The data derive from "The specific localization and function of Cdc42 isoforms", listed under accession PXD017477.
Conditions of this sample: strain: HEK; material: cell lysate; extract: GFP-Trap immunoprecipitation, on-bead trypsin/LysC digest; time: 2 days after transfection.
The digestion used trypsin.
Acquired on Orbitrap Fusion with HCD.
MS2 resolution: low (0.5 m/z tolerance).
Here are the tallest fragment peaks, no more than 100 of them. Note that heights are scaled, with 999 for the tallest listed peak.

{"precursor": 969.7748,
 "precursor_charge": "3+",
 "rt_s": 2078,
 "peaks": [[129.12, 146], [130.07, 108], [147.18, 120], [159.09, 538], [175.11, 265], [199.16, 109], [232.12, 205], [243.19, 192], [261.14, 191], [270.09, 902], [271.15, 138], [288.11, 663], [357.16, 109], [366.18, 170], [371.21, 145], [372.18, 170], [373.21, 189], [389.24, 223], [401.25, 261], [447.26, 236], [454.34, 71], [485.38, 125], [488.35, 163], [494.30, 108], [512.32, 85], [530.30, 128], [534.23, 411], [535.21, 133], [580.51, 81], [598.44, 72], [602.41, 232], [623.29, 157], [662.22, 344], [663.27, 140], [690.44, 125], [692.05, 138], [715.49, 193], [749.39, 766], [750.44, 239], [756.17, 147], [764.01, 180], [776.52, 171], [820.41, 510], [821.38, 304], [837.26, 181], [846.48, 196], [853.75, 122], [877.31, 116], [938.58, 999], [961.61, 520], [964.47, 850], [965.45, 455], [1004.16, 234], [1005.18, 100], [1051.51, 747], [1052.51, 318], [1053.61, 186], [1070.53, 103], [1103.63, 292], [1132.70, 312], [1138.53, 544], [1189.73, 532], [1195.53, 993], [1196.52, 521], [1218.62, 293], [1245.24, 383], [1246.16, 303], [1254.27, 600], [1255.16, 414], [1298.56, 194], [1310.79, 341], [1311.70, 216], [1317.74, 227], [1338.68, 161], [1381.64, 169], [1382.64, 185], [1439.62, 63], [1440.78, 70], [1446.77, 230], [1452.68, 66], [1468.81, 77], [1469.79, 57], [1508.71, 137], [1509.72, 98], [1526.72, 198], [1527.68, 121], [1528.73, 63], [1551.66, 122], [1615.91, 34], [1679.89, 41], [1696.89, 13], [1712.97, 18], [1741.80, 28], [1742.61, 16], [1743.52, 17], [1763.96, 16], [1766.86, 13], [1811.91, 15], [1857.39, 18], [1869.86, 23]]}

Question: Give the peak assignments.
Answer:
1195.53	y13
270.09	b3-H2O
964.47	y10
749.39	y7
1051.51	y11
288.11	b3
1254.27	y25++
1138.53	y12
159.09	imm W
1189.73	y24++
1196.52	y13 13C
820.41	y8
965.45	y10 13C
534.23	y5
1245.24	y25-H2O++
662.22	y6
1310.79	y26++
1052.51	y11 13C
1132.70	y23++
821.38	y8 13C
175.11	y1 or b2
401.25	b4
750.44	y7 13C
447.26	y4
1004.16	y20++
232.12	y2
1526.72	b15
764.01	b15++
776.52	y16-H2O++
1381.64	y14
1338.68	b13
663.27	y6 13C
1508.71	b15-H2O
535.21	y5 13C
530.30	b5
1551.66	y16-H2O
1527.68	b15 13C
147.18	a2
1509.72	b15-H2O 13C
512.32	b5-H2O
1468.81	y15
598.44	y13++
454.34	y9++
1440.78	b14 13C
1439.62	b14
1469.79	y15 13C
1741.80	y18
1869.86	y19
1742.61	y18 13C

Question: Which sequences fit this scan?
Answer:
1) SSLLENGTVHQGDTSWGSSGSASQSSQGR - 0.99